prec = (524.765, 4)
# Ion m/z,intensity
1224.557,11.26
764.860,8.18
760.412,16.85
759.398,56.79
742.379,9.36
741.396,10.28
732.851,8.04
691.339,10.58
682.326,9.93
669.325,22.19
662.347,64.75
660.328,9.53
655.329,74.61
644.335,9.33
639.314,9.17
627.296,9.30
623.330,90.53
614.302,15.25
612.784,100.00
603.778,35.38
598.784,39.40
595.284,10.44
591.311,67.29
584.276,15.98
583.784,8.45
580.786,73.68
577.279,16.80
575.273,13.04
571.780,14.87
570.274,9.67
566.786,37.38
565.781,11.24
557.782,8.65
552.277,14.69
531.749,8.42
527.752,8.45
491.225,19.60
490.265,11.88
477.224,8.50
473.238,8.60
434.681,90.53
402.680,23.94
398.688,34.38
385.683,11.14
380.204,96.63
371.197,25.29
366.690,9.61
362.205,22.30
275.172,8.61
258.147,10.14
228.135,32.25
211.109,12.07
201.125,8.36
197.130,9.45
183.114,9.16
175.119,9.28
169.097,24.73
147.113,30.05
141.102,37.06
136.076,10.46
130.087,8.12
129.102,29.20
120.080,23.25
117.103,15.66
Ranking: unknown
Measured neutral mass: 2095.031 Da

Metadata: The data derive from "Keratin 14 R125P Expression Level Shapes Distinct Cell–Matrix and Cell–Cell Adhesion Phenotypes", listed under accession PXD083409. This sample is of Homo sapiens origin. Conditions of this sample: material: integrin adhesion complexes from keratinocytes; time: 72 h culture; extract: DTBP-crosslinked integrin adhesion complex isolation, in-gel trypsin digestion. Enzymatic digestion was performed using trypsin. Acquisition was done on Q Exactive HF.